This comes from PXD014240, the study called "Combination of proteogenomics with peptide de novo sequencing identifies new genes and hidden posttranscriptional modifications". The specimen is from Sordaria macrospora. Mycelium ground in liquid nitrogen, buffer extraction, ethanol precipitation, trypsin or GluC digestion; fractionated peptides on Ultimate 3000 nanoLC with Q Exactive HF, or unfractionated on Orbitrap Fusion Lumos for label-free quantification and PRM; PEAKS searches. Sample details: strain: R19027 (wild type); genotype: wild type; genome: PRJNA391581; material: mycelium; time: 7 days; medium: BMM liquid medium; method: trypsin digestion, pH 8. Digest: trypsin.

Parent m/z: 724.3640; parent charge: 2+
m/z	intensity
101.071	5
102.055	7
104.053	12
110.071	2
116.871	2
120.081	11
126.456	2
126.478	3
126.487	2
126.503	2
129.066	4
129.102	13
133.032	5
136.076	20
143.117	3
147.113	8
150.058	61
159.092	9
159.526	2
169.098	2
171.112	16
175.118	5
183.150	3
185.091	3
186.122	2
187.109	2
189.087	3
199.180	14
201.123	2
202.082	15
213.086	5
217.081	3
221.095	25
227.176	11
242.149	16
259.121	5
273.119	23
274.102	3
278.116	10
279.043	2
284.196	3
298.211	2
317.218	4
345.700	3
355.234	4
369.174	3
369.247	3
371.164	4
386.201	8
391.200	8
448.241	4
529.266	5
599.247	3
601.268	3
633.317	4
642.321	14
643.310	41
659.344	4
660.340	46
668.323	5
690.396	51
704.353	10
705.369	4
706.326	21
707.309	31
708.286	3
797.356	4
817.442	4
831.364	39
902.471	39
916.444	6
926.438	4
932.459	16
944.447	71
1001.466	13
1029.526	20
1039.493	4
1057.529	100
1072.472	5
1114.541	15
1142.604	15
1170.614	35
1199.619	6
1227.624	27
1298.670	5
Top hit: TEREWELLLGAM, 0.99
Molecular formula: C64H102N16O20S | Calculated monoisotopic mass: 1446.7177 Da | Error: -2.9 ppm | Protein: beta-galactosidase (SMACR_06980, A0A8S8ZLJ7) | Position in protein: 936-947 | Species: Sordaria macrospora | Precursor neutral mass: 1446.713 Da | Specificity: one end was not made by the enzyme
Ion assignments: [(150.06, "y1"), (221.10, "y2"), (278.12, "y3"), (391.20, "y4"), (831.36, "b6"), (944.45, "b7"), (1057.53, "b8"), (529.27, "b8^2"), (1170.61, "b9"), (1227.62, "b10"), (1298.67, "b11"), (1199.62, "y10-H2O"), (213.09, "b2-H2O"), (926.44, "b7-H2O"), (916.44, "a7"), (242.15, "internal-LGA"), (284.20, "internal-LLG"), (355.23, "internal-LLGA"), (601.27, "internal-EREW"), (102.06, "Imm-E"), (104.05, "Imm-M"), (159.09, "Imm-W")]